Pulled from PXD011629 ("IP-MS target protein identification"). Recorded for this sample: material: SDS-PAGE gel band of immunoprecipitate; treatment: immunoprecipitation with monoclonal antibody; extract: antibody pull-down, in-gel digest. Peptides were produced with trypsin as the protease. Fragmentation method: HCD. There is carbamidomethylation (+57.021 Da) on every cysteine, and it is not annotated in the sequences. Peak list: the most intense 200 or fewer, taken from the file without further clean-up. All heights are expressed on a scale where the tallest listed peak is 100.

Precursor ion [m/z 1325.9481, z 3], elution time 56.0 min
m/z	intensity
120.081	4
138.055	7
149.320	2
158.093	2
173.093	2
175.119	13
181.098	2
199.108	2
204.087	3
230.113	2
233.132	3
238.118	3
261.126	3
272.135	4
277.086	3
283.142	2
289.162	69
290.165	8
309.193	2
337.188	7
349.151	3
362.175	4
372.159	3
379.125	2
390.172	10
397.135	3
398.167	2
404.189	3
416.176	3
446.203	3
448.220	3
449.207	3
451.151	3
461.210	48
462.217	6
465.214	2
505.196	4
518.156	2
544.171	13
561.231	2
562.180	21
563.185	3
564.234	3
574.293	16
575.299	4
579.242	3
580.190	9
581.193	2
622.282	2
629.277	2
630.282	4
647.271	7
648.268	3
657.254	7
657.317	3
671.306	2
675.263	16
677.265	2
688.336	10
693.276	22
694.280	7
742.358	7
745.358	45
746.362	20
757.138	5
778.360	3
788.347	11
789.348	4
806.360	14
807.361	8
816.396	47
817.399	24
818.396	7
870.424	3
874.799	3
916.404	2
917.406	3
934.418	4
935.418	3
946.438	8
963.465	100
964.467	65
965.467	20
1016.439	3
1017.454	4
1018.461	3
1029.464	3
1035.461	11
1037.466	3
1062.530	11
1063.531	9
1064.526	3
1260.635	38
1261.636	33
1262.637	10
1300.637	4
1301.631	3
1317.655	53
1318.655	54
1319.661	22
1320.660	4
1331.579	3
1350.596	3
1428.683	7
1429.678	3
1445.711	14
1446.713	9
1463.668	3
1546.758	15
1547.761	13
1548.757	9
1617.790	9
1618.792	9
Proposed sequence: EDSTM[+15.9949]ILQTGQEIM[+15.9949]ELDTSGFATQGPTVFAGNIGDNR
Est. probability: 99%
PTMs: oxidation on M5 and oxidation on M14
Monoisotopic mass: 3974.8150 Da
Mass error: +1.9 ppm
Bonds covered: 20 of 36
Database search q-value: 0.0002
Source protein: Cleavage and polyadenylation specificity factor subunit 1 (CPSF1, Q10570)
Location: 580-616
Taxon: Homo sapiens
Precursor neutral mass: 3974.822 Da
Matched peaks:
963.465 → y9+
289.162 → y2+
964.467 → y9+ M+1
1318.655 → y13+ M+1
1317.655 → y13+
461.210 → y4+
816.396 → y8+
745.358 → y7+
1260.635 → y12+
1261.636 → y12+ M+1
817.399 → y8+ M+1
1319.661 → y13+ M+2
693.276 → b6+
562.180 → b5-H2O+
746.362 → y7+ M+1
965.467 → y9+ M+2
574.293 → y5+
675.263 → b6-H2O+
1546.758 → y15+
806.360 → b7+
1445.711 → y14+
1547.761 → y15+ M+1
175.119 → y1+
1035.461 → b9+
1062.530 → y10+
788.347 → b7-H2O+
1262.637 → y12+ M+2
688.336 → y6+
390.172 → EIM[+15.9949] internal
1617.790 → y16+
580.190 → b5+
1446.713 → y14+ M+1
1063.531 → y10+ M+1
1618.792 → y16+ M+1
1548.757 → y15+ M+2
946.438 → y9-NH3+
290.165 → y2+ M+1
807.361 → b7+ M+1
694.280 → b6+ M+1
1428.683 → y14-NH3+
818.396 → y8+ M+2
742.358 → b7-CH4SO+
462.217 → y4+ M+1
1017.454 → b9-H2O+
1300.637 → y13-NH3+
505.196 → M[+15.9949]ELD internal
1320.660 → y13+ M+3
934.418 → b8+
789.348 → b7-H2O+ M+1
362.175 → TM[+15.9949]I internal
120.081 → immonium F
272.135 → y2-NH3+
575.299 → y5+ M+1
1331.579 → b12-H2O+
449.207 → STM[+15.9949]I internal
277.086 → M[+15.9949]E internal
233.132 → M[+15.9949]I-CO internal
404.189 → y3+
935.418 → b8+ M+1
1018.461 → b9-H2O+ M+1
1429.678 → y14-NH3+ M+1
261.126 → M[+15.9949]I internal
563.185 → b5-H2O+ M+1
451.151 → DSTM[+15.9949] internal
372.159 → EIM[+15.9949]-H2O internal
778.360 → a7+
870.424 → b8-CH4SO+
917.406 → b8-H2O+ M+1
448.220 → FATQ internal
1301.631 → y13-NH3+ M+1
416.176 → TGQE internal
1064.526 → y10+ M+2
158.093 → y1-NH3+
916.404 → b8-H2O+
581.193 → b5+ M+1
283.142 → QGP internal
181.098 → PT-H2O internal
671.306 → y6-NH3+
629.277 → b6-CH4SO+
230.113 → QT internal
199.108 → PT internal
173.093 → AT internal